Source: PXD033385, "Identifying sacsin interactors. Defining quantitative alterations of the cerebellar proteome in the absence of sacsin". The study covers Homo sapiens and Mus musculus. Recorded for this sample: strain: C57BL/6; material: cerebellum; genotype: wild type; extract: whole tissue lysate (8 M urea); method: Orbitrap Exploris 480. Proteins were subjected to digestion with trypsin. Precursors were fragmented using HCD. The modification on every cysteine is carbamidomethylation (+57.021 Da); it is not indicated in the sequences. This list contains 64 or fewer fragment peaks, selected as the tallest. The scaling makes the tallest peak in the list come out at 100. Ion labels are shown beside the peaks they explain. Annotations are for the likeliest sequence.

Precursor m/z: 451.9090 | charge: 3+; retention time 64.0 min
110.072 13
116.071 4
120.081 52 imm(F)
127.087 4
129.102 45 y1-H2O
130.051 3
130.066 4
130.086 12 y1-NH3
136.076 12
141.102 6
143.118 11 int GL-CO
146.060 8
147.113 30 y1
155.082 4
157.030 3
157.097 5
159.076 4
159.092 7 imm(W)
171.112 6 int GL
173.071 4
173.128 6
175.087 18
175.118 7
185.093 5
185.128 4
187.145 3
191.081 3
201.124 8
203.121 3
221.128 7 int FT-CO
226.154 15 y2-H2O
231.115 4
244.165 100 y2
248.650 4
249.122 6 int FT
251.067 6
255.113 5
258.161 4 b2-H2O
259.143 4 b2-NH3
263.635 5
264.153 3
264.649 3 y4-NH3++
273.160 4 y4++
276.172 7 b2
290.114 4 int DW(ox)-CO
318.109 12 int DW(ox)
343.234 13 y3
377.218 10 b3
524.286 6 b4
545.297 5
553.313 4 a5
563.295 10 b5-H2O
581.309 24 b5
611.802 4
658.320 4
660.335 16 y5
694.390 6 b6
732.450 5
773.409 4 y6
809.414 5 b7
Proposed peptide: KFTFGLDW(ox)VPK (confidence 90%)
Modifications: oxidation on W8 | Elemental formula: C67H96N14O16 | Calculated mass: 1352.7129 Da | Matched intensity: 71% | Bonds covered: 9 of 10